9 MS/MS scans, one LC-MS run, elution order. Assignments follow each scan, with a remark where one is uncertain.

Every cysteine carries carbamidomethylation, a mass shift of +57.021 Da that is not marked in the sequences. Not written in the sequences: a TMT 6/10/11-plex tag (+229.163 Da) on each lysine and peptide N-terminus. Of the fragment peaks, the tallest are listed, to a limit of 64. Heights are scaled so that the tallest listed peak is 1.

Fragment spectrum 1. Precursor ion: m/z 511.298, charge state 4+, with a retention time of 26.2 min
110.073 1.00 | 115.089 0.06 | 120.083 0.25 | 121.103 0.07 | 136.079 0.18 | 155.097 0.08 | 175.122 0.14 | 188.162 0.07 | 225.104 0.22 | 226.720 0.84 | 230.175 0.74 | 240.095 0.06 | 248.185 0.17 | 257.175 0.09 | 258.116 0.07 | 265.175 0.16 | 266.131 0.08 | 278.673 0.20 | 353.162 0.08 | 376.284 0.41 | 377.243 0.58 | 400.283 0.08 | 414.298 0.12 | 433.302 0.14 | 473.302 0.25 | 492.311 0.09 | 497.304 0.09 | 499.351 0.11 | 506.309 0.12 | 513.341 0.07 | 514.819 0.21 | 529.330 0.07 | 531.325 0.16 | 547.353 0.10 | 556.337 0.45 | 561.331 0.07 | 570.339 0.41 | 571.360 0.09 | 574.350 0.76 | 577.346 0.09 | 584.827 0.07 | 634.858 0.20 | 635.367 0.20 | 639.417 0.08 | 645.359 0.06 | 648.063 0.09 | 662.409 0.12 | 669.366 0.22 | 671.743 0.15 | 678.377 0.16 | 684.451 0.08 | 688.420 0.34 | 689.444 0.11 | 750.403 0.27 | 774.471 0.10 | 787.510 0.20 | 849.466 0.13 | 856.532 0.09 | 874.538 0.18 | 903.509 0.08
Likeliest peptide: FPTLVSHQESLES[Dehydrated]K
Confidence in the match: low
Alternatives: FPTLVSHQESLE[Dehydrated]SK [low]
The site of the modification is ambiguous.
Precursor neutral mass: 2041.163 Da
Fragment annotation (top candidate): 110.073 immonium H; 120.083 immonium F; 225.104 internal-SH; 230.175 tag ion; 258.116 internal-QE; 266.131 internal-HQ; 278.673 y3-H2O++; 353.162 internal-SHQ; 376.284 y1; 377.243 b1; 497.304 b7-H2O++; 506.309 b7++; 547.353 a3; 556.337 y3-H2O; 561.331 b8-H2O++; 570.339 b8++; 574.350 y3; 584.827 y8++; 634.858 b9++; 635.367 internal-PTLVSH; 669.366 b10-H2O++; 678.377 b10++; 774.471 y5; 787.510 b5; 856.532 b6-H2O; 874.538 b6; 903.509 y6

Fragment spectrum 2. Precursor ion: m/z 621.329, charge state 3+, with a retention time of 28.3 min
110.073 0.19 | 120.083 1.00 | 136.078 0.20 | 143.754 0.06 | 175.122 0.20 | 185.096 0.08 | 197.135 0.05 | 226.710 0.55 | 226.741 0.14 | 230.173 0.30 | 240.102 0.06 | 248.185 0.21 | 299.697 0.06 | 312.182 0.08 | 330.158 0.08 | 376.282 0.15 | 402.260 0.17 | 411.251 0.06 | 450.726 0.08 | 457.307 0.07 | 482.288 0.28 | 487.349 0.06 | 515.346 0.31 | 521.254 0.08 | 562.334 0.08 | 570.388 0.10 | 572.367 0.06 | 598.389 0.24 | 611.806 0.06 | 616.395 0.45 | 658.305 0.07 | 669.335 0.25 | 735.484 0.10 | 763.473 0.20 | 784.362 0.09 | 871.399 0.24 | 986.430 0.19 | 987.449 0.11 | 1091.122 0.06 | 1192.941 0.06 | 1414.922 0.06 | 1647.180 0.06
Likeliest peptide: TALTFIDSN[Deamidated]GNWHR
Confidence in the match: very high
Alternatives: -
Mods: deamidation on N9
Precursor neutral mass: 1860.965 Da
Fragment annotation: 110.073 immonium H; 120.083 immonium F; 175.122 y1; 230.173 tag ion; 312.182 y2; 402.260 b2; 487.349 a3; 515.346 b3; 598.389 b4-H2O; 616.395 b4; 669.335 y5; 735.484 a5; 763.473 b5; 784.362 y6; 871.399 y7; 986.430 y8; 987.449 y8 M+1

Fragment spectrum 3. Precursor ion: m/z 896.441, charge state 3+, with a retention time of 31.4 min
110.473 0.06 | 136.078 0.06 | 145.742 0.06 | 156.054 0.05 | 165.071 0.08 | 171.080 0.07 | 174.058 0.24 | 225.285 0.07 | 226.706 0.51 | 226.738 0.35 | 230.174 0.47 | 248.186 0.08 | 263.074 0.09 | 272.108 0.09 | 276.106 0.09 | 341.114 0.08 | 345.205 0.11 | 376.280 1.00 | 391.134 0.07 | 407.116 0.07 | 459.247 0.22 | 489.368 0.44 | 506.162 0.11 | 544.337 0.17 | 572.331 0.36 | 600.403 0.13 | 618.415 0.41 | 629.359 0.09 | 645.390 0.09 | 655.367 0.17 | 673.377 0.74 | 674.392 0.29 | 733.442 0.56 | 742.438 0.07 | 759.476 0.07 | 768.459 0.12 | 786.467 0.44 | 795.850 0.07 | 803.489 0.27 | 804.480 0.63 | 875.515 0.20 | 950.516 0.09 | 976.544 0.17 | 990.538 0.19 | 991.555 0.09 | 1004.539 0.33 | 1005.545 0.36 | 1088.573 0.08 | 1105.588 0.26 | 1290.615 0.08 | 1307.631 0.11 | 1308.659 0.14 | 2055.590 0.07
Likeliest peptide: DNLTLW[Dioxidation]TSDM[Oxidation]QDDAADEIK
Confidence in the match: high
Alternatives: -
Mods: dioxidation on W6 and oxidation on M10
Precursor neutral mass: 2686.301 Da
Fragment annotation: 230.174 tag ion; 263.074 internal-DM[Oxidation]; 276.106 internal-M[Oxidation]Q; 345.205 b1; 376.280 y1; 391.134 internal-DM[Oxidation]Q; 459.247 b2; 489.368 y2; 506.162 internal-DM[Oxidation]QD; 544.337 a3; 572.331 b3; 600.403 y3-H2O; 618.415 y3; 645.390 a4; 655.367 b4-H2O; 673.377 b4; 733.442 y4; 768.459 b5-H2O; 786.467 b5; 804.480 y5; 875.515 y6; 976.544 a6; 990.538 y7; 991.555 y7 M+1; 1004.539 b6; 1005.545 b6 M+1; 1088.573 b7-NH3; 1105.588 b7; 1290.615 b9-NH3; 1307.631 b9

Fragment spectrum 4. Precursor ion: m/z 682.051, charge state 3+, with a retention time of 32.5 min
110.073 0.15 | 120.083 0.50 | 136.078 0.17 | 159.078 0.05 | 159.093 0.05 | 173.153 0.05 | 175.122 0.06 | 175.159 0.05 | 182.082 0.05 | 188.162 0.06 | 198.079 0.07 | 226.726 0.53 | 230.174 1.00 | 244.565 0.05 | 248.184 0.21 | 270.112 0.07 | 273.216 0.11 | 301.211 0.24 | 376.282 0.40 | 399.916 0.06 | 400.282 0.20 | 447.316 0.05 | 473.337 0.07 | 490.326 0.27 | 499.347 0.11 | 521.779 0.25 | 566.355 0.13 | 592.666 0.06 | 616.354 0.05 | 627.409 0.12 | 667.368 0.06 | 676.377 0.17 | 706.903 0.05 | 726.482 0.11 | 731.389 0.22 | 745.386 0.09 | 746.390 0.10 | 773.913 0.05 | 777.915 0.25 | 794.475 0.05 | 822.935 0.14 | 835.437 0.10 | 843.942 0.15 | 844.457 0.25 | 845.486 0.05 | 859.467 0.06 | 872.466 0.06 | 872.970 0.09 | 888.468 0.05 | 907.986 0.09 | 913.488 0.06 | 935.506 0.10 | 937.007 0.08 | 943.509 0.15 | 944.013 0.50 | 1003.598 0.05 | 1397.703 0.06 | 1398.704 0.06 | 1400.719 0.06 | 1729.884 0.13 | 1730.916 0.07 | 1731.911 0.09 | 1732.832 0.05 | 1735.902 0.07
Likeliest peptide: AVVQVFEGTSGIDNK and a sodium ion in place of a proton (+21.982 Da), position not fixed by the fragments
Confidence in the match: high
Alternatives: -
Precursor neutral mass: 2043.131 Da
Fragment annotation: 120.083 immonium F; 230.174 tag ion; 273.216 a1; 301.211 b1; 376.282 y1; 400.282 b2; 490.326 y2; 499.347 b3; 521.779 y8++; 627.409 b4; 676.377 prec-NH3+++; 726.482 b5; 822.935 y13++; 872.466 y14++; 872.970 y14++ M+1; 1400.719 y11-NH3

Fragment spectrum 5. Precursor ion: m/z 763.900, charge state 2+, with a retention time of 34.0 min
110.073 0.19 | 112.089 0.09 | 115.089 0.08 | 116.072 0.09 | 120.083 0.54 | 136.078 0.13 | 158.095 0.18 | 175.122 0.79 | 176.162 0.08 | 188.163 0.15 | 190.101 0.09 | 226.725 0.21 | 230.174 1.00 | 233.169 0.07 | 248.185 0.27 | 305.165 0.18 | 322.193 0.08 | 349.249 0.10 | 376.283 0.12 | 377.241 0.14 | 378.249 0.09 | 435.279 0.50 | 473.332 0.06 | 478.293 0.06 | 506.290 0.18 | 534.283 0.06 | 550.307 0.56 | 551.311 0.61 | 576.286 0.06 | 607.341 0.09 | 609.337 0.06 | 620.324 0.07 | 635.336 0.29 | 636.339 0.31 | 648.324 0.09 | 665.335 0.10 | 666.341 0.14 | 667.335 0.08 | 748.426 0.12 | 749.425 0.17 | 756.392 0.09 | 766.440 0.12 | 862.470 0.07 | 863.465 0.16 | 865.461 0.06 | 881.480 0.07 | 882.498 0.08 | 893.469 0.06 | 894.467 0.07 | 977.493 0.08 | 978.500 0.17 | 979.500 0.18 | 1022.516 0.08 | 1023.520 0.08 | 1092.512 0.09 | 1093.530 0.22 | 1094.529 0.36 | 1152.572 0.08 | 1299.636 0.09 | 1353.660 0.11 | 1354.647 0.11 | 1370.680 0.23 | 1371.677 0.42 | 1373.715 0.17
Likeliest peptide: FEELNN[Deamidated]DLFR
Confidence in the match: very high
Alternatives: -
Mods: deamidation on N6
Precursor neutral mass: 1525.785 Da
Fragment annotation: 112.089 immonium R-NH3; 120.083 immonium F; 158.095 y1-NH3; 175.122 y1; 230.174 tag ion; 305.165 y2-NH3; 322.193 y2; 349.249 a1; 377.241 b1; 435.279 y3; 478.293 a2; 506.290 b2; 550.307 y4; 607.341 a3; 635.336 b3; 665.335 y5; 748.426 b4; 862.470 b5; 977.493 b6

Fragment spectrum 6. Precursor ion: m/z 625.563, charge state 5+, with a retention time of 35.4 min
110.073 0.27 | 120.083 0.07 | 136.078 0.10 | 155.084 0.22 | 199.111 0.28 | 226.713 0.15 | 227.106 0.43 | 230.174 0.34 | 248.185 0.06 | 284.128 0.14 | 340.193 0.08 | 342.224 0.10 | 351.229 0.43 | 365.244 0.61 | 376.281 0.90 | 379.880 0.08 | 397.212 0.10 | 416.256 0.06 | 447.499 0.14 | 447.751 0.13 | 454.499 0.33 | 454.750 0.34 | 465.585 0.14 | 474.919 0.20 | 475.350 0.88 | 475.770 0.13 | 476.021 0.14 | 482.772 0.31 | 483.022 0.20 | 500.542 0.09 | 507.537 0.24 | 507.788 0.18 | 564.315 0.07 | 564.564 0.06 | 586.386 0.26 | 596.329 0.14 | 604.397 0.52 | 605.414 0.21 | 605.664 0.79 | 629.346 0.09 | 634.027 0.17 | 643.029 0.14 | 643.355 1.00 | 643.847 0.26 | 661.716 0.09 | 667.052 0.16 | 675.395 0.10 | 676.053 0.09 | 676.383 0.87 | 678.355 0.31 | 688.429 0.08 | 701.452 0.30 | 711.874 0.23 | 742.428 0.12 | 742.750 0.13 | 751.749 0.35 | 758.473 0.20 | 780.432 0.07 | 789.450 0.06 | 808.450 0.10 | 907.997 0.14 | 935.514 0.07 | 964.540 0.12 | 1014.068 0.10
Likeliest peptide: TKWFDTNYHYIVPELGPEVK
Confidence in the match: very high
Alternatives: -
Mods: only the fixed ones
Precursor neutral mass: 3122.779 Da
Fragment annotation: 110.073 immonium H; 120.083 immonium F; 136.078 immonium Y; 155.084 internal-GP; 199.111 internal-PE-CO; 227.106 internal-PE; 230.174 tag ion; 284.128 internal-GPE; 340.193 internal-PEL; 342.224 y4-H2O++; 351.229 y4++; 376.281 y1; 397.212 internal-PELG; 475.350 y2; 586.386 y3-H2O; 604.397 y3; 605.664 b10+++; 643.355 b11+++; 676.383 b7++; 701.452 y4; 751.749 b14+++; 758.473 y5; 789.450 b15+++; 808.450 b16+++; 907.997 b10++; 935.514 y14-NH3++; 964.540 b11++; 1014.068 b12++

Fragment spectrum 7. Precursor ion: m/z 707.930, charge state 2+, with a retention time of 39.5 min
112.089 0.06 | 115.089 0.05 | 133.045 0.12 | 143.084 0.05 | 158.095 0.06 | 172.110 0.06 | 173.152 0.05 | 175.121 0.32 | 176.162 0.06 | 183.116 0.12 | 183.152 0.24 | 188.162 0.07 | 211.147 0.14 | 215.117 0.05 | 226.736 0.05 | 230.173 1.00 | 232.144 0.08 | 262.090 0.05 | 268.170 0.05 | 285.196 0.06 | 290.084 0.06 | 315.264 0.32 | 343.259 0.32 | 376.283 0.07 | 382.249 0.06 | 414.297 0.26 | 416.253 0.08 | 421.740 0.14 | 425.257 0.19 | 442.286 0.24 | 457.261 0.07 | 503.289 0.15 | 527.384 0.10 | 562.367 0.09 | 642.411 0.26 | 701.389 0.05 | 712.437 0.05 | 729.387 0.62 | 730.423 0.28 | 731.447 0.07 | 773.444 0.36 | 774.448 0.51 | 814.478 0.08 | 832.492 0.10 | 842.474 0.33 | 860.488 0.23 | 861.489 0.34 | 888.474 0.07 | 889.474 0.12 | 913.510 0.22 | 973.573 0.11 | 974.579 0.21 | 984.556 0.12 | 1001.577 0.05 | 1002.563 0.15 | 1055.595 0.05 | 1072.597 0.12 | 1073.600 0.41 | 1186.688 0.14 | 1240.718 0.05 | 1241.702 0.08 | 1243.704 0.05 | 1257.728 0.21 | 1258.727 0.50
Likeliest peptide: IAIDSMIPIGR
Confidence in the match: very high
Alternatives: -
Mods: only the fixed ones
Precursor neutral mass: 1413.845 Da
Fragment annotation: 112.089 immonium R-NH3; 158.095 y1-NH3; 175.121 y1; 215.117 y2-NH3; 230.173 tag ion; 232.144 y2; 268.170 internal-PIG; 315.264 a1; 343.259 b1; 414.297 b2; 425.257 y4-NH3; 442.286 y4; 527.384 b3; 642.411 b4; 773.444 y7; 832.492 a6; 842.474 b6-H2O; 860.488 b6; 888.474 y8; 973.573 b7; 1072.597 y10

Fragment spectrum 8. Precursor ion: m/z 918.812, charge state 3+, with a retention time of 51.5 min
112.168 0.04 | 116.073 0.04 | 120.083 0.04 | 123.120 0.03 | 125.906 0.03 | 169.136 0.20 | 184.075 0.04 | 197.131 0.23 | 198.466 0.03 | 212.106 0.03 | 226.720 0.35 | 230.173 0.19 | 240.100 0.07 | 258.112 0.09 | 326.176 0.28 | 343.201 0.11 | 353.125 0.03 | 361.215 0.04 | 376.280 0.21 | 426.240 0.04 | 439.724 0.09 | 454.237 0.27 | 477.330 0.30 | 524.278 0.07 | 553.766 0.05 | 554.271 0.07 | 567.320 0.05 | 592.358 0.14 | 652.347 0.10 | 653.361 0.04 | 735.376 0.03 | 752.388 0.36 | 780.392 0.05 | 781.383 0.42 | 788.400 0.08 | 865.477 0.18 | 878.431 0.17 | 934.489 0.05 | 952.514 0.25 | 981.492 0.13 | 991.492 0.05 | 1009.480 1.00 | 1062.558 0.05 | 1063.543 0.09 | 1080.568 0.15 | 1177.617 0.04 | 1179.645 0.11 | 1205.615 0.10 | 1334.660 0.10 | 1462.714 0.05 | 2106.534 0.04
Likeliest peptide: MYQEPMPVEQLVQSLCDTK
Confidence in the match: very high
Alternatives: -
Mods: only the fixed ones
Precursor neutral mass: 2753.414 Da
Fragment annotation: 169.136 internal-PV-CO; 197.131 internal-PV; 230.173 tag ion; 240.100 internal-QE-H2O; 258.112 internal-QE; 326.176 internal-PVE; 361.215 b1; 376.280 y1; 454.237 internal-PVEQ; 477.330 y2; 524.278 b2; 554.271 internal-PMPVE; 567.320 internal-PVEQL; 592.358 y3; 652.347 b3; 653.361 b3 M+1; 735.376 y4-NH3; 752.388 y4; 781.383 b4; 865.477 y5; 878.431 b5; 934.489 y6-H2O; 952.514 y6; 981.492 a6; 991.492 b6-H2O; 1009.480 b6; 1062.558 y7-H2O; 1063.543 y7-NH3; 1080.568 y7; 1177.617 a8; 1179.645 y8; 1205.615 b8; 1334.660 b9; 1462.714 b10

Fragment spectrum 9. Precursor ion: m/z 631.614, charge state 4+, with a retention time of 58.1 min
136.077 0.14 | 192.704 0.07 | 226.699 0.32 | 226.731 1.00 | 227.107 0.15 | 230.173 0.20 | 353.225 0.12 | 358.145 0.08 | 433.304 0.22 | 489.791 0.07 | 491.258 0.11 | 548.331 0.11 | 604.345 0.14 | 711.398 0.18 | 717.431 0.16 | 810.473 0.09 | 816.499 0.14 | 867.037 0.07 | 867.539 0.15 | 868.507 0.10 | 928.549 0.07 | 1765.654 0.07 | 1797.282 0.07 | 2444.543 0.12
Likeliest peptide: NM[Oxidation]IIVPEMIGSIIGVYN[Deamidated]GK
Confidence in the match: high
Alternatives: -
Mods: oxidation on M2 and deamidation on N17
Precursor neutral mass: 2522.427 Da
Fragment annotation: 136.077 immonium Y; 230.173 tag ion; 358.145 internal-PEM; 433.304 y2; 491.258 b2; 548.331 y3; 604.345 b3; 711.398 y4; 717.431 b4; 810.473 y5; 816.499 b5

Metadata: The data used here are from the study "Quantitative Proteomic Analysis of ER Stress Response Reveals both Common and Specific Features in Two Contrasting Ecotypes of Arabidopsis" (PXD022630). The specimen is from Arabidopsis thaliana. The study compares the proteome response to endoplasmic reticulum stress, induced by tunicamycin, in seedlings of two Arabidopsis ecotypes (Col and Ler) differing in stress sensitivity, with a bzip28 bzip60 double mutant in the Col background as a further control. Untreated and treated seedlings were analysed in three biological replicates using TMT isobaric labelling, so each run holds a mix of conditions. Whole 9-day-old seedlings treated 12 h with 5 µg/mL tunicamycin or untreated; urea lysis, TCA precipitation, trypsin digestion, TMT labelling, high-pH reverse-phase fractionation, nanoLC-MS/MS on Q Exactive Plus. Sample details: material: whole seedlings. The protease here was trypsin. Spectra were acquired by HCD fragmentation.